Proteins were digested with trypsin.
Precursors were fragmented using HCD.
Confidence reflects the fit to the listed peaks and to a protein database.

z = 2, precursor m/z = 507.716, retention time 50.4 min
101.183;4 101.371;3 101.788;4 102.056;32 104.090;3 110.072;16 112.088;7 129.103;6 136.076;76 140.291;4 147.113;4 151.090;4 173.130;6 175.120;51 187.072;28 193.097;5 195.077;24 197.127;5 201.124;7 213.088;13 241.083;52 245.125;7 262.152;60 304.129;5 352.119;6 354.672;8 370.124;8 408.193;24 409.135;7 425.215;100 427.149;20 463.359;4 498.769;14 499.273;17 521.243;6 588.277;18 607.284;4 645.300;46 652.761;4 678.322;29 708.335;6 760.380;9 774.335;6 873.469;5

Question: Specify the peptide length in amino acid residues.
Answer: Its length is 8 residues.

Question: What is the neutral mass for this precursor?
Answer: Neutral mass = 2 × (m/z − 1.00728) = 1013.417 Da.

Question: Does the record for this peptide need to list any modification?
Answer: Yes, report cyclisation to pyroglutamate on the N-terminus.

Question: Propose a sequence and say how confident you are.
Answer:
1) (pyro)-QEEGYYSR - 99%

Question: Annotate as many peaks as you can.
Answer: 175.120 is y1 | 262.152 is y2 | 425.215 is y3 | 588.277 is y4 | 645.300 is y5 | 774.335 is y6 | 241.083 is b2 | 370.124 is b3 | 427.149 is b4 | 245.125 is y2-NH3 | 408.193 is y3-NH3 | 352.119 is b3-H2O | 409.135 is b4-H2O | 213.088 is a2 | 187.072 is internal EG | 102.056 is immonium E | 112.088 is immonium R-NH3 | 136.076 is immonium Y

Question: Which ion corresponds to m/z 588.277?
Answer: That's y4 at m/z 588.277, in other words the last 4 residues (YYSR), charge 1+.

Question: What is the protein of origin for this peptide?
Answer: Afadin (AFDN, P55196), residues 1652 to 1659.

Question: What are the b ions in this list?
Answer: b2, b3 and b4.